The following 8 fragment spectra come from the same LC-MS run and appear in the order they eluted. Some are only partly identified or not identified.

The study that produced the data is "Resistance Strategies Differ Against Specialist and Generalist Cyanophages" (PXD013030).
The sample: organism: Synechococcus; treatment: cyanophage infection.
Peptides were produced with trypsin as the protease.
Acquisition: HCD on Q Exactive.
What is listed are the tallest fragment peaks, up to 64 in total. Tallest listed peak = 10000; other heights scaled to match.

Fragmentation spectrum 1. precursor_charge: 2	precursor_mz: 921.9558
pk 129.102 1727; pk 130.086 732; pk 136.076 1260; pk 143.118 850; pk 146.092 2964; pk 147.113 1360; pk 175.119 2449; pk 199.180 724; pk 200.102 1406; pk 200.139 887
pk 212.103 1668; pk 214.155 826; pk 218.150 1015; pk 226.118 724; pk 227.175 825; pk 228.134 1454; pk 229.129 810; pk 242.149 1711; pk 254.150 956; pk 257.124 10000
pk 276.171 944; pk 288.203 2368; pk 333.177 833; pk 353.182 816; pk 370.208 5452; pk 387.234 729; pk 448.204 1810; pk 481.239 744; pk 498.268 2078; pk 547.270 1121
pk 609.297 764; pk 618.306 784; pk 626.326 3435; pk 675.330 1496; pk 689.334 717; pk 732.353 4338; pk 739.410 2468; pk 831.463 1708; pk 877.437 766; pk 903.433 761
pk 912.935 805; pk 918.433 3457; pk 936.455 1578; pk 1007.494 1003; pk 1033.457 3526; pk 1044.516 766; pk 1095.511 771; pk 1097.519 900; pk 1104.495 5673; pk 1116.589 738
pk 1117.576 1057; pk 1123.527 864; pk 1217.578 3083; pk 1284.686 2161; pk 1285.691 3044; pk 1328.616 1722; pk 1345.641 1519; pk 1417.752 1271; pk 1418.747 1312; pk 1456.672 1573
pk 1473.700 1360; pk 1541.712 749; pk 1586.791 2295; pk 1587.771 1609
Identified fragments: 257.124 b2; 1104.495 y11; 370.208 b3; 732.353 y8; 1033.457 y10; 918.433 y9; 626.326 b5; 1217.578 y12; 739.410 b6; 1586.791 y15; 498.268 b4; 448.204 y4; 129.102 y1-H2O; 1328.616 y13-NH3; 242.149 internal QL; 1456.672 y14-NH3; 1345.641 y13; 675.330 y7; 228.134 internal GAV; 147.113 y1; 1473.700 y14; 547.270 y5; 218.150 y2; 200.139 y2-H2O; 333.177 y3; 214.155 internal QL-CO; 353.182 b3-NH3; 229.129 a2; 618.306 y6; 609.297 y12++; 481.239 b4-NH3; 130.086 y1-NH3
Peptide call: [Carbamidomethyl]-AQLQQLADWGGAVDDAK
Estimated probability: 0.70
Observed mass: 1841.897 Da

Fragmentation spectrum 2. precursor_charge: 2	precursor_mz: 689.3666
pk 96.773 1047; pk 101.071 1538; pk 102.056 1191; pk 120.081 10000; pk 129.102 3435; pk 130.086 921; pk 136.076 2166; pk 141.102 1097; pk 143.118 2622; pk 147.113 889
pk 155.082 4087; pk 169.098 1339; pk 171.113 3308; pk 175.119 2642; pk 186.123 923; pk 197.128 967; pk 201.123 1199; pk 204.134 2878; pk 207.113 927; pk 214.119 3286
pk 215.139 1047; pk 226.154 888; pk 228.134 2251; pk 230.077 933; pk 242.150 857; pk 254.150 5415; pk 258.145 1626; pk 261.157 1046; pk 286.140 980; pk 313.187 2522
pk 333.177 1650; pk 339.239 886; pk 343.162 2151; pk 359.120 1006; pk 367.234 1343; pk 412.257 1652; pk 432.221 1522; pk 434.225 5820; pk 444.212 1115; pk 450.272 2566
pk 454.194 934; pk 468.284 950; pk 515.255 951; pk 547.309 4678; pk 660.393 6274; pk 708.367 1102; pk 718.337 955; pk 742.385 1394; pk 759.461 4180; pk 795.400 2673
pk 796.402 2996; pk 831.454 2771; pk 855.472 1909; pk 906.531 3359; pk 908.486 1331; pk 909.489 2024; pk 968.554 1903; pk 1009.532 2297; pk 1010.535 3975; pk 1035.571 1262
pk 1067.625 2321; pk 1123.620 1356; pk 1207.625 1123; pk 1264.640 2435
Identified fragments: 120.081 immonium F; 660.393 y5; 434.225 y3; 547.309 y4; 759.461 y6; 129.102 y1-H2O; 906.531 y7; 171.113 b2; 143.118 a2; 1264.640 y11; 228.134 b3; 343.162 b4; 333.177 y2; 1035.571 y8; 102.056 immonium E; 1207.625 y10; 359.120 internal GGDE; 718.337 b7; 454.194 b5-H2O; 230.077 internal GGD; 130.086 y1-NH3; 147.113 y1
Peptide call: LGGDEFVLLTE[Carbamidomethyl]K
Estimated probability: 0.70
Observed mass: 1376.719 Da

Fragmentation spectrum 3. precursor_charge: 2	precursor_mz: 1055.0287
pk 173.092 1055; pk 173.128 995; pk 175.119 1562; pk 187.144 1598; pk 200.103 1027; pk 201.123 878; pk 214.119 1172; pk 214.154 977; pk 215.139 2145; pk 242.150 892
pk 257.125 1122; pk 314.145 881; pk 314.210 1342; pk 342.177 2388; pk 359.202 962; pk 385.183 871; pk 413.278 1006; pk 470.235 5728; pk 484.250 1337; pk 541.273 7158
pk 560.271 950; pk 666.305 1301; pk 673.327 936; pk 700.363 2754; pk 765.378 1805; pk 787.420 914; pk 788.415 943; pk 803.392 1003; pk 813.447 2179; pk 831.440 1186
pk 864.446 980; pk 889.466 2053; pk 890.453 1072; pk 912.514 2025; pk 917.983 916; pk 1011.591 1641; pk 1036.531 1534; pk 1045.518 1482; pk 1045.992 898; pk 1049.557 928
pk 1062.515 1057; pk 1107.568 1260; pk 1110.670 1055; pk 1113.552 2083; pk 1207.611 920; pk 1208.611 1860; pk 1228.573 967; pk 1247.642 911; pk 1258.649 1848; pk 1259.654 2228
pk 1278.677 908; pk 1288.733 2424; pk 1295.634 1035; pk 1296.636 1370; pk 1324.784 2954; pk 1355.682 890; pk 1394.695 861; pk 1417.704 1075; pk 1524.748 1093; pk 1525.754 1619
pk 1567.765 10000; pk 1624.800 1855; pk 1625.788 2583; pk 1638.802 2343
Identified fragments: 470.235 b8-H2O++; 175.119 y1; 560.271 y4; 1207.611 b10
Peptide call: [Carbamidomethyl]-M[Oxidation]GTSHRITIHWRQEQR
Estimated probability: 0.20
Not ruled out: M[Oxidation]GTSHRITIH[Carbamidomethyl]WRQEQR (prob. 0.10); M[Oxidation]GTSH[Carbamidomethyl]RITIHWRQEQR (prob. 0.10)
Observed mass: 2108.043 Da

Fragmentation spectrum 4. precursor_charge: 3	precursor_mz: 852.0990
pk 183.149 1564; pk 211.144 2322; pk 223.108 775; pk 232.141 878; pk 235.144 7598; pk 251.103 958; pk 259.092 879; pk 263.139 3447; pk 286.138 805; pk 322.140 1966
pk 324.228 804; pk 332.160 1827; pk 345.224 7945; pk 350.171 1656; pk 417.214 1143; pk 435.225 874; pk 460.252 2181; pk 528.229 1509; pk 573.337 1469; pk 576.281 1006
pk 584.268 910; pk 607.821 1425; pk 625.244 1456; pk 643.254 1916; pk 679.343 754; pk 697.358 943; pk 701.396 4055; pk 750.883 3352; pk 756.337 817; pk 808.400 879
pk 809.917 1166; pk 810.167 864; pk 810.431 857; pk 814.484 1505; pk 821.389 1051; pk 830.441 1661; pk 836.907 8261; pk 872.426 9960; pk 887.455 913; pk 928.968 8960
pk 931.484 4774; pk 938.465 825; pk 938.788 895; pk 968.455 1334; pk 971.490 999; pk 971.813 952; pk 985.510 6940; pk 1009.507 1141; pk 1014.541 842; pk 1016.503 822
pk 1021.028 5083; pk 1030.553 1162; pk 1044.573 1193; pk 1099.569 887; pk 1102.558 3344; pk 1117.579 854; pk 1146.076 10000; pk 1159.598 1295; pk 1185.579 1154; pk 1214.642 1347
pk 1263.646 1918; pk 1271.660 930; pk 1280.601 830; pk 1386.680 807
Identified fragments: -
Peptide call: no peptide assigned
Observed mass: 2553.275 Da

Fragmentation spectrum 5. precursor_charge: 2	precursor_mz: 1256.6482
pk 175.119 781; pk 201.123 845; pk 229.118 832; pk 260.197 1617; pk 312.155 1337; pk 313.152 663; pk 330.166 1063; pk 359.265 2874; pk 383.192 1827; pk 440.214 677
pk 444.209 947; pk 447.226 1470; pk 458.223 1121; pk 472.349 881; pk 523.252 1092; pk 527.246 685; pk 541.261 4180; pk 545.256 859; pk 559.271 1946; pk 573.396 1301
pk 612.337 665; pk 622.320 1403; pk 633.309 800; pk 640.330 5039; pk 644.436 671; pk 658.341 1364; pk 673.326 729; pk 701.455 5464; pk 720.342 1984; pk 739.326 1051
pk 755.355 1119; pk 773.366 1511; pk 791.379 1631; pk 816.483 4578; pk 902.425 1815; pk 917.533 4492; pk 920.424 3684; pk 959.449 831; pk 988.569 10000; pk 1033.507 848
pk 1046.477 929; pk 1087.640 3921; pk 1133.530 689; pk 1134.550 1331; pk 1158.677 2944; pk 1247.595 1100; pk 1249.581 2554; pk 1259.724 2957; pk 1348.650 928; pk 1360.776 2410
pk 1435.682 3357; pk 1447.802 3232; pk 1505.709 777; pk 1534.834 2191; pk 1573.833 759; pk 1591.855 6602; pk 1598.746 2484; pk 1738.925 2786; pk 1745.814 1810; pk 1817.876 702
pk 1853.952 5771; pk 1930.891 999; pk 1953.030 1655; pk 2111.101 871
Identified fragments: 988.569 y10; 1591.855 y17; 1853.952 y19; 701.455 y7; 640.330 b7-H2O; 816.483 y8; 917.533 y9; 541.261 b6-H2O; 1087.640 y11; 1447.802 y15; 1259.724 y13; 1158.677 y12; 359.265 y3; 1738.925 y18; 1360.776 y14; 1534.834 y16; 559.271 b6; 383.192 b4-H2O; 902.425 b9-H2O; 1953.030 y20; 260.197 y2; 773.366 b8; 658.341 b7; 312.155 b3-H2O; 573.396 y5; 458.223 b5; 755.355 b8-H2O; 330.166 b3; 1046.477 b11-H2O; 472.349 y4; 2111.101 y22; 201.123 a2; 229.118 b2; 959.449 b10-H2O; 1505.709 b16-H2O; 1573.833 y17-H2O; 440.214 b5-H2O; 644.436 y6
Peptide call: DLTAGTVDFGSSTTAVATN[Deamidated]GATIVLK at M+1
Estimated probability: 0.90
Molecular formula: C108H179N27O41; Bond coverage: 23 of 25; Observed mass: 2511.282 Da (M+1 peak)

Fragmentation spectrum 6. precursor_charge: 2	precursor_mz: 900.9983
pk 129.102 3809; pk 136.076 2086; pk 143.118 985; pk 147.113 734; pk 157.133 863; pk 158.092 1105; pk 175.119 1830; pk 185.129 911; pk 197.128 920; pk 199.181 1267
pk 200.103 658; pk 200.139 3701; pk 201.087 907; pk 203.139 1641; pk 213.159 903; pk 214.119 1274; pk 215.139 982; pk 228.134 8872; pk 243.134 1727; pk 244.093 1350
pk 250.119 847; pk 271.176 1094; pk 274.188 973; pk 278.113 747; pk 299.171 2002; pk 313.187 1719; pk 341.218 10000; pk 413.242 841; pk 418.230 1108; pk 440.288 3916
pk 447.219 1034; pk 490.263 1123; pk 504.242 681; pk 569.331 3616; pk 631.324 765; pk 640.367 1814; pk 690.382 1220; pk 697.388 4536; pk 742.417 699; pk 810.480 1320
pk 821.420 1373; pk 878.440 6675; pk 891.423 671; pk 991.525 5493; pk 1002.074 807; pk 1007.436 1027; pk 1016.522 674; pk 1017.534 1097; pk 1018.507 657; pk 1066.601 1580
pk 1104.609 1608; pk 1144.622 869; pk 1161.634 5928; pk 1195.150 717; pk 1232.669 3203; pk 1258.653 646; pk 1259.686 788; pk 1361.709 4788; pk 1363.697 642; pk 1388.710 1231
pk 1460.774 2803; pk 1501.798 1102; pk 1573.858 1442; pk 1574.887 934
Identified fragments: 341.218 b3; 228.134 b2; 878.440 y8; 1161.634 y11; 991.525 y9; 1361.709 y13; 697.388 b7; 440.288 b4; 129.102 a1; 200.139 a2; 569.331 b5; 1232.669 y12; 1460.774 y14; 175.119 y1; 640.367 b6; 1104.609 y10; 1573.858 y15; 821.420 y7; 810.480 b8; 690.382 y6; 490.263 y4; 158.092 y1-NH3; 274.188 y2; 185.129 internal AL; 201.087 internal EA; 213.159 internal LV; 157.133 internal AL-CO; 413.242 internal ALVE
Peptide call: [Carbamidomethyl]-VALVEAGIIGMTVSEVR
Estimated probability: 0.75
Observed mass: 1799.982 Da

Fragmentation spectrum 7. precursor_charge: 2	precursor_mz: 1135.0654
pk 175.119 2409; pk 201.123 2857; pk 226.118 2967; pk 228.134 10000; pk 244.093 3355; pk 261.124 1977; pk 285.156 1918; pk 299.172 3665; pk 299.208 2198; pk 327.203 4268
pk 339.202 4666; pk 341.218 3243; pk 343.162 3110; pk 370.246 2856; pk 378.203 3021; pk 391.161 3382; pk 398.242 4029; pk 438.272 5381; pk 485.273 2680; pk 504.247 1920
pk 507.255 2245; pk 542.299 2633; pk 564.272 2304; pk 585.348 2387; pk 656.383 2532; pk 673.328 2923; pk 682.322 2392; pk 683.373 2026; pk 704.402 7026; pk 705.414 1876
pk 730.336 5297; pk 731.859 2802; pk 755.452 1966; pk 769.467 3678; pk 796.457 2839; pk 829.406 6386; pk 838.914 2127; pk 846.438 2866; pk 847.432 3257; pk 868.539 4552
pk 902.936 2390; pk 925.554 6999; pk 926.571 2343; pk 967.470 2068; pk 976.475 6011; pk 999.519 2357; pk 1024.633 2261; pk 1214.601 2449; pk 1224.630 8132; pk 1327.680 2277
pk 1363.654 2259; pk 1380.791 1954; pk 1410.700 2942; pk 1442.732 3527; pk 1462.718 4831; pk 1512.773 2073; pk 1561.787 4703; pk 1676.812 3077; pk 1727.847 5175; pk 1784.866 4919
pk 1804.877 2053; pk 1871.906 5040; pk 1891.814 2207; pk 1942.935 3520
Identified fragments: 228.134 b3; 829.406 y7; 730.336 y6; 1727.847 y16; 1871.906 y18; 1784.866 y17; 327.203 b4; 398.242 b5; 299.172 internal QAV; 1442.732 y13; 1942.935 y19; 341.218 internal GIVA; 343.162 internal SGPT; 1676.812 b18; 370.246 a5; 485.273 b6; 542.299 b7; 1214.601 y11; 999.519 y9; 1327.680 y12; 299.208 a4; 1804.877 b19
Peptide call: GGIVASGPTSDLSQAVVDQFLSV and a sodium ion in place of a proton (+21.982 Da), position not fixed by the fragments
Estimated probability: 0.90
Observed mass: 2268.116 Da

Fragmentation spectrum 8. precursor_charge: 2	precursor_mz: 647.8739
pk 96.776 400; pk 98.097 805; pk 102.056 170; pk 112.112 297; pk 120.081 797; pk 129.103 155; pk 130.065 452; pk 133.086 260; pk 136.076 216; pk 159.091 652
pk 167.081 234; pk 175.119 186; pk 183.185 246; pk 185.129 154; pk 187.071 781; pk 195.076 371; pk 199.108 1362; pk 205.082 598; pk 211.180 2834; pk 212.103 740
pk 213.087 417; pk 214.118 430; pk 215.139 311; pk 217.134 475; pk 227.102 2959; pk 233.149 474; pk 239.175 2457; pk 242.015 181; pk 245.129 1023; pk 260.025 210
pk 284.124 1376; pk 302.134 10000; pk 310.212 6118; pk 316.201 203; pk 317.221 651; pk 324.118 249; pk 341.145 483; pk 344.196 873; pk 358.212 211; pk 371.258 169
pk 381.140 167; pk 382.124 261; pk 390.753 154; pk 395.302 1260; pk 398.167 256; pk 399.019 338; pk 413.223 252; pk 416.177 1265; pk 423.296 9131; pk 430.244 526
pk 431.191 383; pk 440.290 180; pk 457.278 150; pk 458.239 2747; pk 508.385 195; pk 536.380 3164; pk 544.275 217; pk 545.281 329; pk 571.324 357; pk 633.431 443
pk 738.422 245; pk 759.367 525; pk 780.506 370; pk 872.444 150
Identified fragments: 302.134 y3; 423.296 b4; 310.212 b3; 536.380 b5; 227.102 internal PE; 211.180 a2; 458.239 internal PFVN; 239.175 b2; 284.124 y3-H2O; 199.108 internal PE-CO; 416.177 y4; 395.302 a4; 245.129 internal PF; 344.196 internal PFV; 120.081 immonium F; 187.071 y2-H2O; 212.103 internal NP; 205.082 y2; 759.367 y7; 341.145 internal NPE; 217.134 internal PF-CO; 633.431 b6; 214.118 internal VN; 780.506 b7; 112.112 a1; 398.167 y4-H2O; 358.212 internal LPF; 508.385 a5; 102.056 immonium E; 185.129 internal AL; 457.278 internal LPFV; 872.444 y8
Peptide call: [Delta:H(2)C(2)]-IVALLPFVNPEG
Estimated probability: 0.90
Bond coverage: 9 of 11; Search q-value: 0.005; Observed mass: 1293.733 Da